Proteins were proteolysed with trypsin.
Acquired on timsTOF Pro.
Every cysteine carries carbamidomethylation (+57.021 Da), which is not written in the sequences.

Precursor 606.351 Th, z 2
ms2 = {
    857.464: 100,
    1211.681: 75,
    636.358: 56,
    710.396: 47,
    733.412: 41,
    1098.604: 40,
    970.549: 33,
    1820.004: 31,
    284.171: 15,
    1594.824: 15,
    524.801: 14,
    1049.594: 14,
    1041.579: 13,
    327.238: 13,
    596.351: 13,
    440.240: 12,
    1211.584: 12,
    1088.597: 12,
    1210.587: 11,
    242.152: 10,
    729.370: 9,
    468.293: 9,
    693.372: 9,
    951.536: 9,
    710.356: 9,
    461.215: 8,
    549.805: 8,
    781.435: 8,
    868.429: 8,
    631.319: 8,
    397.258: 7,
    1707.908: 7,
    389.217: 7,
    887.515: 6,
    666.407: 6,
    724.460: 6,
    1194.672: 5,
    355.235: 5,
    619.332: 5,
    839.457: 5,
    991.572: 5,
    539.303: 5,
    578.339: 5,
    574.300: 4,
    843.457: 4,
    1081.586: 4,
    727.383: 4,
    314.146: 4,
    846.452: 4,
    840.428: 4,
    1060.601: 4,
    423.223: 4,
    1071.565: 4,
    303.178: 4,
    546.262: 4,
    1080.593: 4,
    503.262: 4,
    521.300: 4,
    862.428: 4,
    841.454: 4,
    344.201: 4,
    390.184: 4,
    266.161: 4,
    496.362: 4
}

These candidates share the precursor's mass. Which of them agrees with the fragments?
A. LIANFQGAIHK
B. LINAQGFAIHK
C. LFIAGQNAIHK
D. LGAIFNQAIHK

Option: D; peptide: LGAIFNQAIHK. Matches (b and y ions) = 5 for A, 5 for B, 7 for C and 13 for D.

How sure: high
Fragment annotation: {"284.171": "y2", "397.258": "y3", "468.293": "y4", "596.351": "y5", "710.396": "y6", "857.464": "y7", "970.549": "y8", "1041.579": "y9", "521.300": "y9++", "1098.604": "y10", "549.805": "y10++", "242.152": "b3", "355.235": "b4", "266.161": "y2-H2O", "693.372": "y6-NH3", "840.428": "y7-NH3", "1081.586": "y10-NH3", "727.383": "b7-NH3", "327.238": "a4", "314.146": "int(NQA)", "389.217": "int(GAIF)", "461.215": "int(FNQA)", "503.262": "int(IFNQ)"}